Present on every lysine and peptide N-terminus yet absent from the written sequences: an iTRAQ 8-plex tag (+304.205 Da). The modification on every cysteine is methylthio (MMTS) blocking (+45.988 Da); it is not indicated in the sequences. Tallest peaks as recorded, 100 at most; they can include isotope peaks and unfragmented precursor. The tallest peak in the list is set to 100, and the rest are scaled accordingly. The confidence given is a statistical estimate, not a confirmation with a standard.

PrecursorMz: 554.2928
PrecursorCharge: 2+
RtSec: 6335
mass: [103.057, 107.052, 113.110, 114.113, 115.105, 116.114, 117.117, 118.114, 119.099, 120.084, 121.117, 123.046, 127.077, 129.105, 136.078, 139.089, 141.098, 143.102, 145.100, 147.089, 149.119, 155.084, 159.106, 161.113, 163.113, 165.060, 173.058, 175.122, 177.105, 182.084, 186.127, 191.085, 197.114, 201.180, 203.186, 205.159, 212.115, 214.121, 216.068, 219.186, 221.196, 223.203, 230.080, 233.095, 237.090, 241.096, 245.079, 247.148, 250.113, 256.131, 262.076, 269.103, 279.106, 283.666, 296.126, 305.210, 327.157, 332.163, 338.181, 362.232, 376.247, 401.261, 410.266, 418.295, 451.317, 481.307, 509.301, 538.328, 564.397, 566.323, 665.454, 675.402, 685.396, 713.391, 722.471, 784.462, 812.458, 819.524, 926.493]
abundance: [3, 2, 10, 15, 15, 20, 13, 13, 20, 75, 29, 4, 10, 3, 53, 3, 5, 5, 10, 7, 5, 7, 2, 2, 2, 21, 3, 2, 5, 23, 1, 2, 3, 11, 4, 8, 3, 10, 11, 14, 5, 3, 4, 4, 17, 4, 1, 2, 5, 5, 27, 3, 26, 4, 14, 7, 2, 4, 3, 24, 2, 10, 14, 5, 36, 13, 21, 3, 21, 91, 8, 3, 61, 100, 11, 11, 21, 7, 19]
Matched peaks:
- b4, 713.391
- b3, 566.323
- a4, 685.396
- Y immonium, 136.078
- reporter, 121.117
- b1, 362.232
- y1, 182.084
- b5, 812.458
- b2, 509.301
- reporter, 116.114
- b6, 926.493
- reporter, 115.105
- reporter, 114.113
- y2, 296.126
- reporter, 117.117
- a2, 481.307
- reporter, 118.114
- a5, 784.462
- reporter, 113.110
- whole tag, 305.210
- a3, 538.328
Best hit: GFGFVNY (high)
Modifications: only the fixed ones | Molecular formula: C47[13C]7H74N11[15N]O13 | Calculated monoisotopic mass: 1106.5703 Da | Mass error: +0.6 ppm | Bonds covered: 6 of 6 | Specificity: one end was not made by the enzyme | Residues the ladder does not order: none

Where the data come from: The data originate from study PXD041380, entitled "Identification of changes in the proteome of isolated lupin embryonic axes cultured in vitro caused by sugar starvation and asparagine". Species listed for the study: Lupinus albus and Lupinus mutabilis. Recorded for this sample: material: embryonic axes; time: 96 h in vitro culture; medium: Heller medium. The proteins had been digested by trypsin. MS used: Q Exactive.